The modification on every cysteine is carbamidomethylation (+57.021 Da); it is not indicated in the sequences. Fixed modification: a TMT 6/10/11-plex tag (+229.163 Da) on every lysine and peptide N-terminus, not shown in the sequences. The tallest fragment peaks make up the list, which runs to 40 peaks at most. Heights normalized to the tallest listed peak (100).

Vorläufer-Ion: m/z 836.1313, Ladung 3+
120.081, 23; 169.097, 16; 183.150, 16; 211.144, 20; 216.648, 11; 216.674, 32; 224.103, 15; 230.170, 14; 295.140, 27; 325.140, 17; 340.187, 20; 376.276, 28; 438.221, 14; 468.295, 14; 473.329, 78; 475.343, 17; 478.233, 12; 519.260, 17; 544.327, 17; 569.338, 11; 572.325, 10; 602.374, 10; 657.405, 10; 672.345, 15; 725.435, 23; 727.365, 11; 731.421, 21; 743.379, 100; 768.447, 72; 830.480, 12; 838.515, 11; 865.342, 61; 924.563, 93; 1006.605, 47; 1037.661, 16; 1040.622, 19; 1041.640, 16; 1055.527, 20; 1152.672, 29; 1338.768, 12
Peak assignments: 544.327 -> y5 | 657.405 -> y6 +L | 924.563 -> y9 +PGL | 1037.661 -> y10 +L | 1152.672 -> y11 +D | 1338.768 -> y13 +SV | 672.345 -> b4 | 743.379 -> b5 +A | 1055.527 -> b9 | 230.170 -> cleaved tag
Match: SEPEAPGSALSVDLPGLLGQLAR
Match probability: 0.90
Modifications: only the fixed ones; Formula: C107[13C]4H185N28[15N]O36; Calculated mass: 2505.3642 Da; Protein match: Extended synaptotagmin 2 (Esyt2, A0ABK0L8J3); Taxon: Rattus norvegicus; Order not shown by the fragments: S1-E4, P6-A9, S11-V12, P15-L17, G19-R23

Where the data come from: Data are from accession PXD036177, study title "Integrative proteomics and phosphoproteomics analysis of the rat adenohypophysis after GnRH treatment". The origin of the sample is Rattus norvegicus. Conditions of this sample: material: adenohypophysis; multiplexed conditions: negative control and GnRH (gonadorelin) treated. Enzymatic digestion was performed using trypsin. Run on Q Exactive HF, fragmented with HCD.